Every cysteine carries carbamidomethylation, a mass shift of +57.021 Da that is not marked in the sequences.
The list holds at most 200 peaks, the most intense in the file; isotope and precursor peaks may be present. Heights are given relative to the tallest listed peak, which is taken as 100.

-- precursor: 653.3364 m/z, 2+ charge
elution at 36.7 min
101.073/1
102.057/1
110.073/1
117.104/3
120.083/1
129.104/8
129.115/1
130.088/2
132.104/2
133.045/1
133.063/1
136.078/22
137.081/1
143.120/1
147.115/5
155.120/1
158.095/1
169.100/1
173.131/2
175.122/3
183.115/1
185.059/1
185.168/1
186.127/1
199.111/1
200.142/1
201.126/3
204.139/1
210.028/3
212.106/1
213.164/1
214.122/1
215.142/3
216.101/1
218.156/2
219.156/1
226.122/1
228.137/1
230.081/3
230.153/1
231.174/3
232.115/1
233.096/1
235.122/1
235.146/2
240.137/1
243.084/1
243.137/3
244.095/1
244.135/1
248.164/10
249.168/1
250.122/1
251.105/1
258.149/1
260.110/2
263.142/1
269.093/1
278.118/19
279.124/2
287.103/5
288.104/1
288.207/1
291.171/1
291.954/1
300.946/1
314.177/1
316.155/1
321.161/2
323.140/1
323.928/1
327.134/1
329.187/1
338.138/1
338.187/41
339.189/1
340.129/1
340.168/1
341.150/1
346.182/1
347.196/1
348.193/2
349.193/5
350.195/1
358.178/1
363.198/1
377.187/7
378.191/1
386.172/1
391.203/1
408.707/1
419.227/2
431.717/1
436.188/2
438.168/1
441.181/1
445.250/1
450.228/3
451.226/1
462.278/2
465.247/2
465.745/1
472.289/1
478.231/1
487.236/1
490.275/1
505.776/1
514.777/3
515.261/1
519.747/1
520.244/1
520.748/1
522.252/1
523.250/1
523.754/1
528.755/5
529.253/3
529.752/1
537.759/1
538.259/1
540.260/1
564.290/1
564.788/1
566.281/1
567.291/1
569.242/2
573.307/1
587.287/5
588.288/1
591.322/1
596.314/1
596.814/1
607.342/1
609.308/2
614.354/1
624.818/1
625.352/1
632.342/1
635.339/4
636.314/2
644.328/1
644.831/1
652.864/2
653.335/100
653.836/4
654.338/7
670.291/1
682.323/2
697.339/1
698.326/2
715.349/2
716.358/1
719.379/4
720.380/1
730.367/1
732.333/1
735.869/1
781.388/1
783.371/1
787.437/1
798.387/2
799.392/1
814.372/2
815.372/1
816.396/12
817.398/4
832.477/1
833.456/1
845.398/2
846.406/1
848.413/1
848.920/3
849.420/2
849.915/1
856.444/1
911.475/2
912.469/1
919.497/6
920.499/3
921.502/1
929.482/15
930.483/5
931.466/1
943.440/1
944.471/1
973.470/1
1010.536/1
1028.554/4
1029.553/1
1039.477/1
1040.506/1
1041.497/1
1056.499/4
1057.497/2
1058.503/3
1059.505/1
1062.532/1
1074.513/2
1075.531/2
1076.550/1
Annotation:
101.073 immonium Q
110.073 immonium H
129.104 y1-H2O
130.088 y1-NH3
136.078 immonium Y
137.081 immonium Y 13C
147.115 y1
185.168 int. VL-CO
213.164 int. VL
215.142 int. LT
230.153 y2-H2O
235.146 int. YV-CO
248.164 y2
249.168 y2 13C
250.122 a3
260.110 b3-H2O
263.142 int. YV
278.118 b3
279.124 b3 13C
340.129 int. HSD
349.193 a4
350.195 a4 13C
358.178 y6²⁺
377.187 b4
378.191 b4 13C
408.707 y7²⁺
441.181 int. HSDT
450.228 y4
451.226 y4 13C
462.278 a5
465.247 y8²⁺
465.745 y8²⁺ 13C
490.275 b5
505.776 y9-H2O²⁺
514.777 y9²⁺
573.307 b6-H2O
587.287 y5
588.288 y5 13C
591.322 b6
596.314 y10²⁺
596.814 y10²⁺ 13C
624.818 y11²⁺
644.328 precursor-H2O²⁺
644.831 precursor-H2O²⁺ 13C
653.335 precursor²⁺
653.836 precursor²⁺ 13C
697.339 y6-H2O
698.326 y6-NH3
715.349 y6
716.358 y6 13C
719.379 b7
720.380 b7 13C
798.387 y7-H2O
799.392 y7-H2O 13C
816.396 y7
817.398 y7 13C
856.444 b8
911.475 y8-H2O
929.482 y8
930.483 y8 13C
1010.536 y9-H2O
1028.554 y9
1029.553 y9 13C
1058.503 b10
1059.505 b10 13C
Matches:
1. GGYVLTQHSDTK, 99%
Modifications: none
Calculated mass: 1304.6361 Da
Share of listed intensity explained: 58%
Backbone bonds with an ion: 10 of 11
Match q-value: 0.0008
Species: Brochothrix thermosphacta
Measured neutral mass: 1304.658 Da
Order taken from the database: S9-D10

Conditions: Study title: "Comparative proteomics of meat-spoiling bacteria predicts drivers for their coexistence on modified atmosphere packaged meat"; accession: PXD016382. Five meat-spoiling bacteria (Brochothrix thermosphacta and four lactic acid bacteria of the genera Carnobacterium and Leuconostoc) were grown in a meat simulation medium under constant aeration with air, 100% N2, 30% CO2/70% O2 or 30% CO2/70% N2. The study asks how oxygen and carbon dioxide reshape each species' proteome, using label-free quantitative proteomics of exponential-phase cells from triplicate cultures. Conditions of this sample: material: bacterial cells; medium: meat simulation medium; time: exponential growth phase. The peptides come from proteins digested with trypsin. Peptides were fragmented with HCD and the spectra were recorded on Q Exactive HF-X.